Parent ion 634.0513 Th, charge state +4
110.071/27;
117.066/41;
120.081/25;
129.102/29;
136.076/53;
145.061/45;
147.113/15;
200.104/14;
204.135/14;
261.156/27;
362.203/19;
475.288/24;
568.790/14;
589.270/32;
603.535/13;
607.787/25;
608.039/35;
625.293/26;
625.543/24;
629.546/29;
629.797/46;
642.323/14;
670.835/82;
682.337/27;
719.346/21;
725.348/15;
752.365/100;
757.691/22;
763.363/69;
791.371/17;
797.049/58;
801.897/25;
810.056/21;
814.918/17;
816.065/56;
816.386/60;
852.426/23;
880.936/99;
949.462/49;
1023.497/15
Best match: SGTNEFHGTVYGFFRNEDLTGGK, almost certain, 99%
Calculated mass: 2532.1670 Da; Share of listed intensity explained: 71%; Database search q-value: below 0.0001; Source protein: TonB-dependent receptor plug (Celly_0308, F0RHN4); Protein positions: 238-260; Species: Cellulophaga lytica
Peak assignments:
110.071/27 (immonium H);
117.066/41 (a2);
120.081/25 (immonium F);
129.102/29 (y1-H2O);
136.076/53 (immonium Y);
145.061/45 (b2);
147.113/15 (y1);
200.104/14 (?);
204.135/14 (y2);
261.156/27 (y3);
362.203/19 (y4);
475.288/24 (y5);
568.790/14 (y10(2+));
589.270/32 (?);
603.535/13 (?);
607.787/25 (?);
608.039/35 (?);
625.293/26 (?);
625.543/24 (?);
629.546/29 (precursor-H2O(4+));
629.797/46 (precursor-NH3(4+));
642.323/14 (y11(2+));
670.835/82 (y12(2+));
682.337/27 (y18(3+));
719.346/21 (?);
725.348/15 (y19(3+));
752.365/100 (y13(2+));
757.691/22 (?);
763.363/69 (y20(3+));
791.371/17 (?);
797.049/58 (y21(3+));
801.897/25 (y14(2+));
810.056/21 (?);
814.918/17 (?);
816.065/56 (?);
816.386/60 (?);
852.426/23 (y15(2+));
880.936/99 (y16(2+));
949.462/49 (y17(2+));
1023.497/15 (?)

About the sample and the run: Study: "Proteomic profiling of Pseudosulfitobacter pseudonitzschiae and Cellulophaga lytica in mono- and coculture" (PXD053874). Species in the dataset: Cellulophaga lytica and Pseudosulfitobacter pseudonitzschiae. Conditions of this sample: material: cells from agar colonies; medium: RMAR agar (1.2% agar). Proteolytic enzyme: trypsin. The instrument was Orbitrap Exploris 480, and the fragmentation method was HCD.